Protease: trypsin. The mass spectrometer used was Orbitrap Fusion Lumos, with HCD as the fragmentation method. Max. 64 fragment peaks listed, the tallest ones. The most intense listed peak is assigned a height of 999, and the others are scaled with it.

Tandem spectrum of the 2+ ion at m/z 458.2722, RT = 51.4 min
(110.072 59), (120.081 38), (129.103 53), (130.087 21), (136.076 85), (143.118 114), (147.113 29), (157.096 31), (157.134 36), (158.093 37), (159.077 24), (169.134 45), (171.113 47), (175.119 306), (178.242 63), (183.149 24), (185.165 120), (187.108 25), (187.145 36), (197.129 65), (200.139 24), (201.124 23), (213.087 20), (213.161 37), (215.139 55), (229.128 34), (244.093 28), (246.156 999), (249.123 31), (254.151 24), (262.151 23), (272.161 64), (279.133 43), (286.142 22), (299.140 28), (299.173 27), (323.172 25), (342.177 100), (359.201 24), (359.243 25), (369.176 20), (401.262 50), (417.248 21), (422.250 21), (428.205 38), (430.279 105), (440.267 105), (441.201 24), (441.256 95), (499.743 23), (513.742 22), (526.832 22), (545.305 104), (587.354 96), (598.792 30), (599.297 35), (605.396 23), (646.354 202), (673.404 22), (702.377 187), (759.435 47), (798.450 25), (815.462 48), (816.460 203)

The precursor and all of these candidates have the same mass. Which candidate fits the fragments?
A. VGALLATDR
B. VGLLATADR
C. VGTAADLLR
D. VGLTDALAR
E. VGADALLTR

Choose D, VGLTDALAR.

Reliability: 0.90
Labelled peaks: 175.119 is y1 | 246.156 is y2 | 359.243 is y3 | 430.279 is y4 | 545.305 is y5 | 646.354 is y6 | 759.435 is y7 | 816.460 is y8 | 157.096 is b2 | 158.093 is y1-NH3 | 229.128 is y2-NH3 | 798.450 is y8-H2O | 129.103 is a2 | 143.118 is GL-CO internal | 171.113 is GL internal | 187.145 is LT-CO internal | 197.129 is LT-H2O internal | 215.139 is LT internal | 254.151 is GLT-H2O internal | 272.161 is GLT internal